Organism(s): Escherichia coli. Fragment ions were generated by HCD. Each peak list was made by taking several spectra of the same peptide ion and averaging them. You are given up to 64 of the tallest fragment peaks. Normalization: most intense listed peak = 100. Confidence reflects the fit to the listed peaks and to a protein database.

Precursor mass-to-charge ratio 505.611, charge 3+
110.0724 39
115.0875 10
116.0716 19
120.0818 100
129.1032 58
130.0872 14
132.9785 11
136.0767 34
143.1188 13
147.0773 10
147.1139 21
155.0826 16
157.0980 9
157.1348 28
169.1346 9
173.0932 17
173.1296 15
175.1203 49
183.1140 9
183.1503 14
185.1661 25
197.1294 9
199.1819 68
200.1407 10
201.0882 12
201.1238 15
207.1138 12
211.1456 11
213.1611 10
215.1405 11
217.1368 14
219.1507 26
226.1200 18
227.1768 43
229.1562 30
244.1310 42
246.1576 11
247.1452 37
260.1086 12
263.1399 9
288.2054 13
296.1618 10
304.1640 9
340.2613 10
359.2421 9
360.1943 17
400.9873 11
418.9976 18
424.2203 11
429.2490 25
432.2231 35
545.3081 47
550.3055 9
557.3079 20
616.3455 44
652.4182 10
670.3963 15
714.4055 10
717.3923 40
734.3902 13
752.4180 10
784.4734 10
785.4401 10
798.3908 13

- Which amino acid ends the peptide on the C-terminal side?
  Arginine [R].

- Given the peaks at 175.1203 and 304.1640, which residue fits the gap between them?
  Between the peaks lies a gap of 129.0437, matching glutamate (E), for which the residue mass is 129.0426.

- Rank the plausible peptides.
  EALQVGSLTAIQER
Posterior probability: 99%
Other contenders: none in contention

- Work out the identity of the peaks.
  y1+ 175.1203
y2+ 304.1640
y3+ 432.2231
y4+ 545.3081
y5+ 616.3455
y6+ 717.3923
b2+ 201.0882
b3-H2O+ 296.1618
b4-H2O+ 424.2203
a2+ 173.0932
internal-VGS-H2O 226.1200
internal-VGS 244.1310

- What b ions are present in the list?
  b2.

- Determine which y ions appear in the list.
  y1, y2, y3, y4, y5 and y6.

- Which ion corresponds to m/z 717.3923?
  The ion at m/z 717.3923 is y6+, corresponding to the last 6 residues (TAIQER), charge 1+.